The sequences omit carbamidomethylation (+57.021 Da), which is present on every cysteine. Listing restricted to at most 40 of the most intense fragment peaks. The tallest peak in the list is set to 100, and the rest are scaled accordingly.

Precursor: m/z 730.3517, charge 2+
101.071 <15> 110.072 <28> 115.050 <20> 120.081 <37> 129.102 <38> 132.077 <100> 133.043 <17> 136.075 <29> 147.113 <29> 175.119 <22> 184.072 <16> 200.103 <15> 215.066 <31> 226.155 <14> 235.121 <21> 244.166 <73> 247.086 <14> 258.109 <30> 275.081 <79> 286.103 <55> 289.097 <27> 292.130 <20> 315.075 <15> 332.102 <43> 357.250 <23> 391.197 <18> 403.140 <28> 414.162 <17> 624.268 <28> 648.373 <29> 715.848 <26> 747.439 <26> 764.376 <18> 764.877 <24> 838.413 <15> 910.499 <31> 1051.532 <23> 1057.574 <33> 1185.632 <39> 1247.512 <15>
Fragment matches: 147.113 [y1 +K], 244.166 [y2 +P], 357.250 [y3 +L], 648.373 [y5 +YQ], 747.439 [y6 +V], 910.499 [y7 +Y], 1057.574 [y8 +F], 1185.632 [y10 +GA], 275.081 [b2 +NC], 332.102 [b3 +G], 403.140 [b4 +A], 129.102 [y1-H2O], 226.155 [y2-H2O], 315.075 [b3-NH3], 247.086 [a2], 289.097 [int(CGA)], 292.130 [int(YQ)], 391.197 [int(VYQ)], 101.071 [immonium Q], 120.081 [immonium F], 133.043 [immonium C(cam)], 136.075 [immonium Y]
ID: NCGAFYVYQLPK
Posterior probability: 90%
Runners-up: none
Modifications: only the fixed ones
Formula: C68H98N16O18S
Monoisotopic mass: 1458.6966 Da
Precursor error: -5.3 ppm
Matched intensity: 57%
Backbone bonds with an ion: 9 of 11

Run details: The sample comes from Nematostella vectensis. The digestion used trypsin. The instrument in this experiment was Q Exactive; ions were fragmented by HCD.